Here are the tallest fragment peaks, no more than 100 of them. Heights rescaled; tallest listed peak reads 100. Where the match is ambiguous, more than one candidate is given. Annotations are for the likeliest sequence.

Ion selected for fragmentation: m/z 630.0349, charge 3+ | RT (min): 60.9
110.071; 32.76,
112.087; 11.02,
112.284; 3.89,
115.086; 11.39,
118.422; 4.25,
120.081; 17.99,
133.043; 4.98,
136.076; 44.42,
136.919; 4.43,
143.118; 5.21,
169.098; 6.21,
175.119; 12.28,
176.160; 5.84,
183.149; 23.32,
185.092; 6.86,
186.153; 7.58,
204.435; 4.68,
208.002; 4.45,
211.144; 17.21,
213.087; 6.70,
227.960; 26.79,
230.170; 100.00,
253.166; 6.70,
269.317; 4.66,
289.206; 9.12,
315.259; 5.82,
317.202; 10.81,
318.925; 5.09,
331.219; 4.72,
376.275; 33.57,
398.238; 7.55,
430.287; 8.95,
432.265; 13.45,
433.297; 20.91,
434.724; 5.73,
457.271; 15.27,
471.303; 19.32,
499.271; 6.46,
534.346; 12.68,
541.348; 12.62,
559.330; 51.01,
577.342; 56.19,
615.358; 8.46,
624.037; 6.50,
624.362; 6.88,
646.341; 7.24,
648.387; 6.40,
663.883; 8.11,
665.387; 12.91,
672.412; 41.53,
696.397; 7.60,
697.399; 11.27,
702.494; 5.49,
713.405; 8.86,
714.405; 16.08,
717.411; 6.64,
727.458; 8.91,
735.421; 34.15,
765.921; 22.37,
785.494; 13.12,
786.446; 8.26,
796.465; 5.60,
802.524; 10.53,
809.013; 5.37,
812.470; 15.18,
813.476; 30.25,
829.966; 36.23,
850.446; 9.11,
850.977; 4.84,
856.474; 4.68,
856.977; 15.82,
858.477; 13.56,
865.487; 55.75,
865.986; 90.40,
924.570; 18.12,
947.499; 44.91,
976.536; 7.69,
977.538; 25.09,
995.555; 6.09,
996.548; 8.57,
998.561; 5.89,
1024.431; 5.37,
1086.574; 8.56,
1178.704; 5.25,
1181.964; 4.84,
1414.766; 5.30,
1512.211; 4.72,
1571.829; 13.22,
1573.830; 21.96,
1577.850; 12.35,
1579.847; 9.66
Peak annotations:
y1+: 376.275
y2+: 433.297
y3+: 534.346
y4+: 648.387
y5+: 735.421
y6+: 850.446
y7+: 947.499
y10++: 665.387
y12++: 786.446
b1+: 317.202
b2+: 430.287
b3+: 559.330
b4+: 672.412
b5+: 785.494
b6++: 471.303
b8++: 577.342
y5-H2O+: 717.411
y8-NH3+: 1086.574
b6-NH3+: 924.570
a1+: 289.206
p-H2O+++: 624.037
p-NH3+++: 624.362
imm R-NH3: 112.087
whole tag: 230.170
Sequence: [TMT6plex]-SLELLRPDSNTGK[TMT6plex]
Certainty: 0.99
Chemical formula: C76[13C]8H144N20[15N]2O26 | Theoretical neutral mass: 1887.0831 Da | Explained intensity: 39% | Bond coverage: 12 of 12 | Source protein: Splicing factor 3B subunit 3 (Sf3b3, Q9W0M7) | Position in protein: 37-49

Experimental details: Source organism: Drosophila melanogaster. Conditions of this sample: material: embryos; time: 18-24 h after egg laying; extract: anti-HA immunoprecipitation; mixed conditions: BRWD3-HA IP and Oregon-R control IP, 3 replicates each. Enzymatic digestion was performed using trypsin. Which instrument and fragmentation? Orbitrap Fusion and HCD.